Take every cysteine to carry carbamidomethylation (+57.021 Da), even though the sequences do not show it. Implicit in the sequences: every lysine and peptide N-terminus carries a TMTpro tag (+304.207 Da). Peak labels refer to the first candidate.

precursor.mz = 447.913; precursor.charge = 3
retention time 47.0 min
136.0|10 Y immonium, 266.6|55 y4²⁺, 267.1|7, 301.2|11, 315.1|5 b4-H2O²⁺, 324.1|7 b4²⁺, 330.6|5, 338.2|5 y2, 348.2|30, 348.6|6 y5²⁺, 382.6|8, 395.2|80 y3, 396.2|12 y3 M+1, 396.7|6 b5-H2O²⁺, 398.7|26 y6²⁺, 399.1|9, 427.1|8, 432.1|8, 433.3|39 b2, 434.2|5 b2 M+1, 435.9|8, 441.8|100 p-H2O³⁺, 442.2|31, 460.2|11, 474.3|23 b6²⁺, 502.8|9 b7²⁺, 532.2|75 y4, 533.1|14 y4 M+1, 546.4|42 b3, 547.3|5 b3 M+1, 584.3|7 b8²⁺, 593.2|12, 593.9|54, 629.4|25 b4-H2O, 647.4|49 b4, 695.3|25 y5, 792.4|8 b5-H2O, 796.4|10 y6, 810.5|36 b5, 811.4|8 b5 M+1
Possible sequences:
1. AGLTYHGYR (0.99)
Modified residues: only the fixed ones; Elemental formula: C55[13C]7H93N15[15N]2O16; Matched intensity: 77%; Cleavages seen: 7 of 8; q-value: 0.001; Protein match: O-methyltransferase (KY5_6672c, A0A291QIR9); Position in protein: 320-328; Observed mass: 1340.717 Da; Order not fixed by the main ion series: A1-G2

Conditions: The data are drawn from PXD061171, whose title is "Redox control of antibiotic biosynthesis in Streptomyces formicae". The sample originates from Streptomyces formicae. Experimental condition: material: whole-cell biomass; medium: SFM agar; time: 5 days growth. For digestion, trypsin was used. Setup: Orbitrap Eclipse, CID. Fragment m/z values are accurate only to about 0.5.